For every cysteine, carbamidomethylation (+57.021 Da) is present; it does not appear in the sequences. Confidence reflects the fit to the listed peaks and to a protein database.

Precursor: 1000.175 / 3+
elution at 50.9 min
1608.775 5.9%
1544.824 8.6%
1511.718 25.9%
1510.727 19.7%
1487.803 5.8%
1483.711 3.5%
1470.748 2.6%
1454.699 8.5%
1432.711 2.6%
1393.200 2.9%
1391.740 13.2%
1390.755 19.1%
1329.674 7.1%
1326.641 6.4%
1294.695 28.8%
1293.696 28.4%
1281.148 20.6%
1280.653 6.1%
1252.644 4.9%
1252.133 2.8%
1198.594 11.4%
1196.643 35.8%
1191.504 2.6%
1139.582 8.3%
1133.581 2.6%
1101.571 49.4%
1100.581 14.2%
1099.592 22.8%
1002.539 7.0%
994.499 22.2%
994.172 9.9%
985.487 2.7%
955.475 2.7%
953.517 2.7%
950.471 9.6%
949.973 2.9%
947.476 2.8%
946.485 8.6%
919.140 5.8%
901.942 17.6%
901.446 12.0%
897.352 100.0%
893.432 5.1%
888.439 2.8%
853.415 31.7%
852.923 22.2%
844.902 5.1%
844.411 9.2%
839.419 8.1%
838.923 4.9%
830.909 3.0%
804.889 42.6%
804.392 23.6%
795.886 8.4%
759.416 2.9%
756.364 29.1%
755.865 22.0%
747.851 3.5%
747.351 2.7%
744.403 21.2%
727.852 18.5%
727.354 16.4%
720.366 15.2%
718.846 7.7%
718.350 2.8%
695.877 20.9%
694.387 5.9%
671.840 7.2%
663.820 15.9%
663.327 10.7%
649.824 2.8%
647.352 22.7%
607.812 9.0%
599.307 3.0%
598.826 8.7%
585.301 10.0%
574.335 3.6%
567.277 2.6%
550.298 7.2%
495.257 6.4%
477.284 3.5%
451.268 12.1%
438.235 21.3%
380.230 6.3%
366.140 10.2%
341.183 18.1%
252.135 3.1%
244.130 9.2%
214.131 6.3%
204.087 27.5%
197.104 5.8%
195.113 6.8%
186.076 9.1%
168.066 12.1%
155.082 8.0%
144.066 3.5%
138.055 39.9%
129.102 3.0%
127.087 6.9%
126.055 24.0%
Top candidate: GRPQGPPQQGGHQ[Deamidated]QGPPPPPPGKPQGPPPQ (very weak) / GRPQGPPQQ[Deamidated]GGHQQGPPPPPPGKPQGPPPQ (very weak) / GRPQGPPQ[Deamidated]QGGHQQGPPPPPPGKPQGPPPQ (very weak)
Measured neutral mass: 2997.503 Da
Peak assignments, taking the likeliest candidate: {"127.087": "internal GP-CO", "155.082": "internal GP", "195.113": "internal PP", "197.104": "b2-NH3", "214.131": "b2", "244.130": "y2", "252.135": "internal GPP", "341.183": "y3", "380.230": "internal PPGK", "438.235": "y4", "477.284": "internal PPPGK", "495.257": "y5", "550.298": "y11++", "574.335": "internal PPPPGK", "598.826": "y12++", "599.307": "b12++", "647.352": "y13++", "663.820": "b13++", "695.877": "y14++", "718.846": "b14-H2O++", "720.366": "y7", "727.852": "b14++", "744.403": "y15++", "747.351": "b15-H2O++", "747.851": "b15-NH3++", "756.364": "b15++", "795.886": "b16-H2O++", "804.889": "b16++", "844.411": "b17-H2O++", "844.902": "b17-NH3++", "853.415": "b17++", "893.432": "b18-NH3++", "901.942": "b18++", "946.485": "b9", "950.471": "b19++", "985.487": "b10-H2O", "994.172": "parent-H2O+++", "994.499": "parent-NH3+++", "1002.539": "y10", "1099.592": "y11", "1196.643": "y12", "1252.133": "y25++", "1252.644": "b25++", "1280.653": "y26++", "1281.148": "b26++", "1293.696": "y13", "1294.695": "y13 isotope", "1326.641": "b13", "1329.674": "b27++", "1390.755": "y14", "1393.200": "y28++", "1454.699": "b14", "1483.711": "a15", "1487.803": "y15", "1511.718": "b15", "1544.824": "y16", "1608.775": "b16"}

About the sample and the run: The sample under study is from Homo sapiens. Experimental condition: material: stimulated saliva; extract: LysC and trypsin digest; method: nano-LC C18 reversed phase, Q Exactive HF, top12 DDA HCD. MS2 fragmentation method: HCD.